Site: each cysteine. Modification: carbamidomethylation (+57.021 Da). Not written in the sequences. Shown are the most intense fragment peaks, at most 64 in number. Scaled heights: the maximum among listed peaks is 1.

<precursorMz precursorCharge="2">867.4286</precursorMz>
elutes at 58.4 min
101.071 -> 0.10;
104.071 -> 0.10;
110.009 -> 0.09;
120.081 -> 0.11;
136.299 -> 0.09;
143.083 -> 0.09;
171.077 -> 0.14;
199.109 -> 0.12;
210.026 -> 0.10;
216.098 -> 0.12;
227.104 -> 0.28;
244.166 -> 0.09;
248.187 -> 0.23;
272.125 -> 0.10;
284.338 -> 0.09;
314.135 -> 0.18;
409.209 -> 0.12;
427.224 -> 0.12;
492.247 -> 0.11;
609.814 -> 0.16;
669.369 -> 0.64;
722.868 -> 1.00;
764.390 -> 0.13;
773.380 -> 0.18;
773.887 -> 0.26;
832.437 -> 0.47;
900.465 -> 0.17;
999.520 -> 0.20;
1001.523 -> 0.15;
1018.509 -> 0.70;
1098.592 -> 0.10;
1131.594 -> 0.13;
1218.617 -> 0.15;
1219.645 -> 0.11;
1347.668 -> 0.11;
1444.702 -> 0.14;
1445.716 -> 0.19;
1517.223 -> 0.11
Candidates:
  TSTPESIWYGPDRPK (0.99)
Chemical formula: C78H116N20O25; Precursor error: +0.3 ppm; Bonds covered: 9 of 14; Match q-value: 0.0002; Protein: Chlorophyll a-b binding protein, chloroplastic (AXG93_2886s1110, A0A176WMR9)
Explained peaks:
722.868	y(12)^2
1018.509	y(8)
669.369	y(6)
832.437	y(7)
227.104	int PE
773.887	y(13)^2 M+1
1445.716	y(12) M+1
314.135	int PES
773.380	y(13)^2
609.814	y(10)^2
1218.617	y(10)
171.077	b(2)-H2O
1444.702	y(12)
764.390	y(13)-H2O^2
1131.594	y(9)
199.109	int TP
1347.668	y(11)
272.125	b(3)-H2O
244.166	y(2)

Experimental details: Material from Marchantia polymorpha was analysed. Proteins were digested with trypsin. MS2 spectra: HCD, acquired on Q Exactive.